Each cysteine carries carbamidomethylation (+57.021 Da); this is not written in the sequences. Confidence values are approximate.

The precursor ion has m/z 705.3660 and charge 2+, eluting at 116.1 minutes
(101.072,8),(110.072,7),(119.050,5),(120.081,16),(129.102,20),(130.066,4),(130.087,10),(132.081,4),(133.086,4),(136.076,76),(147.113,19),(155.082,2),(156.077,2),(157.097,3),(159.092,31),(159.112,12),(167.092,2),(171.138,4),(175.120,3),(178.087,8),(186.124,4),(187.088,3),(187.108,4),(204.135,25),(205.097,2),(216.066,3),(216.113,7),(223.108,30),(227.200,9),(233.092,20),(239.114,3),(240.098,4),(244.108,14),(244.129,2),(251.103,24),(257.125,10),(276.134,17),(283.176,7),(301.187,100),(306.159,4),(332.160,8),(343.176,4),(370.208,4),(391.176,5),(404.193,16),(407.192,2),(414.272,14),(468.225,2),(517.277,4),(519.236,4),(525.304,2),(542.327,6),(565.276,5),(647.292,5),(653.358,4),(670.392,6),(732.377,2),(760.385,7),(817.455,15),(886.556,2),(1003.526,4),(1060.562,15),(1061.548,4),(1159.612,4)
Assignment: YSVGWFQQLPGK
Assignment confidence: almost certain
Other contenders: n/a
Modified residues: none
Chemical formula: C68H96N16O17
Monoisotopic mass: 1408.7139 Da
Error: +2.5 ppm
Explained intensity: 84%
Backbone bonds with an ion: 10 of 11
Precursor neutral mass: 1408.717 Da
Order not shown by the fragments: Y1-S2
Assignments: y(1) at 147.113 | y(2) at 204.135 | y(3) at 301.187 | y(4) at 414.272 | y(5) at 542.327 | y(6) at 670.392 | y(7) at 817.455 | y(8) at 1003.526 | y(9) at 1060.562 | y(10) at 1159.612 | b(2) at 251.103 | b(4) at 407.192 | y(1)-H2O at 129.102 | y(1)-NH3 at 130.087 | y(2)-H2O at 186.124 | y(2)-NH3 at 187.108 | y(3)-H2O at 283.176 | y(5)-NH3 at 525.304 | y(6)-NH3 at 653.358 | b(2)-H2O at 233.092 | b(3)-H2O at 332.160 | a(2) at 223.108 | PG internal at 155.082 | VG internal at 157.097 | GW-CO internal at 216.113 | GW internal at 244.108 | SVG internal at 244.129 | QQ internal at 257.125 | FQ internal at 276.134 | VGW internal at 343.176 | QQL internal at 370.208 | GWF internal at 391.176 | FQQ internal at 404.193 | FQQL internal at 517.277 | GWFQ internal at 519.236 | immonium Q at 101.072 | immonium F at 120.081 | immonium Y at 136.076 | immonium W at 159.092

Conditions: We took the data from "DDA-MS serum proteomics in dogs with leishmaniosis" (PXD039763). Organism of origin: Canis lupus familiaris. Sample details: material: serum; extract: SCX elution 100 mM NH4HCO3. Protein digestion was performed with trypsin. Instrument = Q Exactive.